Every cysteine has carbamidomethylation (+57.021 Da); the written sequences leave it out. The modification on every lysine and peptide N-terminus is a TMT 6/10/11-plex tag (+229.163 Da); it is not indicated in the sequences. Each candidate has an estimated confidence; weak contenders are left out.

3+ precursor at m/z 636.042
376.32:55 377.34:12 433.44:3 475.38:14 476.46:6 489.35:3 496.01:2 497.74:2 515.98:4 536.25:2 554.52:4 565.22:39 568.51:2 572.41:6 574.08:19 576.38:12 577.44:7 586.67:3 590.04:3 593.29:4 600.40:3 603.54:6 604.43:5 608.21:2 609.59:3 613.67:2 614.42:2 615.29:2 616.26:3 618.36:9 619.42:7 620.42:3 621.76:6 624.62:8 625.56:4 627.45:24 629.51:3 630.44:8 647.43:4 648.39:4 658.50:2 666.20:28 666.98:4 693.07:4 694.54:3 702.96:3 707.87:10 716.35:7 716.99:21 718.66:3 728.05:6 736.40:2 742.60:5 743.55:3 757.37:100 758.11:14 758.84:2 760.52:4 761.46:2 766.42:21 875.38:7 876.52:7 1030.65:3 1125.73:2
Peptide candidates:
#1 LCASLDASVIATVK	strong
PTMs: only the fixed ones
Matched intensity: 38%
Bond coverage: 5 of 13
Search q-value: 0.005
Order not fixed by the main ion series: L1-V9
Marked peaks:
376.32 55 y1
377.34 12 y1 13C
433.44 3 n/a
475.38 14 y2
476.46 6 n/a
489.35 3 n/a
496.01 2 n/a
497.74 2 n/a
515.98 4 n/a
536.25 2 n/a
554.52 4 n/a
565.22 39 b9-H2O 2+
568.51 2 n/a
572.41 6 n/a
574.08 19 b9 2+
576.38 12 y3
577.44 7 n/a
586.67 3 n/a
590.04 3 n/a
593.29 4 n/a
600.40 3 n/a
603.54 6 n/a
604.43 5 n/a
608.21 2 n/a
609.59 3 n/a
613.67 2 n/a
614.42 2 n/a
615.29 2 n/a
616.26 3 n/a
618.36 9 n/a
619.42 7 n/a
620.42 3 n/a
621.76 6 n/a
624.62 8 n/a
625.56 4 n/a
627.45 24 n/a
629.51 3 n/a
630.44 8 n/a
647.43 4 y4
648.39 4 n/a
658.50 2 n/a
666.20 28 b11 2+
666.98 4 n/a
693.07 4 n/a
694.54 3 n/a
702.96 3 n/a
707.87 10 b12-H2O 2+ or b12-NH3 2+
716.35 7 n/a
716.99 21 n/a
718.66 3 n/a
728.05 6 n/a
736.40 2 n/a
742.60 5 n/a
743.55 3 n/a
757.37 100 n/a
758.11 14 n/a
758.84 2 n/a
760.52 4 y5
761.46 2 n/a
766.42 21 b13 2+
875.38 7 n/a
876.52 7 n/a
1030.65 3 n/a
1125.73 2 n/a

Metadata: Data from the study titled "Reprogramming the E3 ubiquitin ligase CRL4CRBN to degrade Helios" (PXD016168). Derived from Homo sapiens. Recorded for this sample: run type: fraction series; strain: Jurkat; material: cells; health: T-cell acute lymphoblastic leukemia cell line; time: 4 hours; tmt channels: vehicle (DMSO) x3, ALV1 1 µM, ALV2 1 µM; fraction: 20. Proteolysis was carried out with trypsin. The instrument in this experiment was Orbitrap Fusion Lumos; ions were fragmented by CID. Fragment m/z values are accurate only to about 0.5.